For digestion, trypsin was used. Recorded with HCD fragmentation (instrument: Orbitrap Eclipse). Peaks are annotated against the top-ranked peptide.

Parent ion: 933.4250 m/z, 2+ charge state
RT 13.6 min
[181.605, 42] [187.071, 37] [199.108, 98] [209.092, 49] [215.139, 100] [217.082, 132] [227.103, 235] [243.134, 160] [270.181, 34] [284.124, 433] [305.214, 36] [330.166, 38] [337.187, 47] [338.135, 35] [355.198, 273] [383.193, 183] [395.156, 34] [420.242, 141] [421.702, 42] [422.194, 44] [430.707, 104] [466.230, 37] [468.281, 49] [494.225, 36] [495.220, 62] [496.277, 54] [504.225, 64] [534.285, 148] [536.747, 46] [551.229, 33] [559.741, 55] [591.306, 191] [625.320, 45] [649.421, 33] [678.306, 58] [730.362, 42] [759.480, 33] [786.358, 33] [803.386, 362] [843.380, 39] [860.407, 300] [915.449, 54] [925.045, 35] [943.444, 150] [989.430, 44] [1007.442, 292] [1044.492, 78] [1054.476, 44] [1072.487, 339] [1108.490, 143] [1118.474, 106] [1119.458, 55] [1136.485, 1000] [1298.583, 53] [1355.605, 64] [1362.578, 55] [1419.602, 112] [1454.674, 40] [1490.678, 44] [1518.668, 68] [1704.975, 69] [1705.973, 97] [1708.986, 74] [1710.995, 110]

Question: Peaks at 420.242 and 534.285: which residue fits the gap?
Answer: Spacing 114.043 -> asparagine (N), residue mass 114.043.

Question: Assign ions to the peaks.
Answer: 187.07 int. EG, 199.11 int. EP-CO, 209.09 int. EP-H2O, 215.14 int. IE-CO, 217.08 y2-H2O, 227.10 int. EP, 243.13 int. IE, 270.18 int. GVI, 284.12 int. PEG, 305.21 intact tag, 330.17 y3-H2O, 383.19 int. PEGV, 420.24 b1, 496.28 int. PEGVI, 534.29 b2, 591.31 b3, 625.32 int. PEGVIE, 730.36 y7, 786.36 b5-NH3, 803.39 b5, 843.38 b6-NH3, 860.41 b6, 943.44 b7-CH4SO, 989.43 b7-H2O, 1007.44 b7, 1072.49 b8-CH4SO, 1108.49 a8, 1118.47 b8-H2O, 1119.46 b8-NH3, 1136.49 b8, 1298.58 b10-CH4SO, 1355.61 b11-CH4SO, 1362.58 b10, 1419.60 b11, 1454.67 b12-CH4SO, 1490.68 a12, 1518.67 b12

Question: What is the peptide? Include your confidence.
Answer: {"[+304.2071]-DNGPDGM[+15.9949]EPEGVIES": 0.99}

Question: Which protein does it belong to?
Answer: Eukaryotic initiation factor 4A-I (Eif4a1, P60843), residues 11 to 25.

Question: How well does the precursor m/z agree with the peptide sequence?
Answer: Taking 933.4233 as the calculated m/z, the error equals +1.8 ppm.

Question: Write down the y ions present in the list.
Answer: y7.